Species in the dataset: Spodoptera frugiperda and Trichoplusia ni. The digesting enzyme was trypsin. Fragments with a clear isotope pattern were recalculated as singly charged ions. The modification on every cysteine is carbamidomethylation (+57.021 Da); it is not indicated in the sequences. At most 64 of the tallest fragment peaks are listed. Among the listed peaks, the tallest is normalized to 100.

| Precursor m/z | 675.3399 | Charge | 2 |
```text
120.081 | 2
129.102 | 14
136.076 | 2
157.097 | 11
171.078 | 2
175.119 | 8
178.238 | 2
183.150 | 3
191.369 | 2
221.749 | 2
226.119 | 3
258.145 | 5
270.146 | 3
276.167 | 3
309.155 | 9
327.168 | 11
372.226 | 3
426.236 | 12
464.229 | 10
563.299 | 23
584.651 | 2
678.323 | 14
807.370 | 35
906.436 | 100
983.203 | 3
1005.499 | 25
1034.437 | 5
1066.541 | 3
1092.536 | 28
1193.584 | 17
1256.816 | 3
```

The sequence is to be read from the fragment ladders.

The precursor appears at m/z 675.3399 with charge 2+; its neutral mass is 1348.665 Da.

y series, read from the C-terminus, beginning at water plus a proton (19.018):
y1 175.119: +156.101 = R
y2 276.167: +101.048 = T
y4 464.229: +188.062 = maybe G + M, or S + T; order not shown
y5 563.299: +99.070 = V
y6 678.323: +115.024 = D
y7 807.370: +129.047 = E
y8 906.436: +99.066 = V
y9 1005.499: +99.063 = V
y10 1092.536: +87.037 = S
y11 1193.584: +101.048 = T
MH+ exceeds the last y ion by 156.09, corresponding to maybe R, or G + V; order not shown

Reading from the N-terminal end, the b series starts at a proton (1.007):
b ion 157.097: +156.090 = maybe R, or G + V; order not shown
b ion 258.145: +101.048 = T

These singly charged ions give only part of the sequence: <gap 156.090>TSVVEDV<gap 188.062>TR.

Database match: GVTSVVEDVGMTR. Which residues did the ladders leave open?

156.090 Da is GV, whose residues add up to 156.090.
188.062 Da is GM, whose residues add up to 188.062.
Whole peptide: calculated 1348.666 Da, measured 1348.665.

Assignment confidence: confident
Marked peaks:
mz,ion
906.44,y8
807.37,y7
1092.54,y10
1005.50,y9
563.30,y5
1193.58,y11
678.32,y6
129.10,a2
426.24,b5-H2O
157.10,b2
327.17,b4-H2O
464.23,y4
175.12,y1
258.15,b3
276.17,y2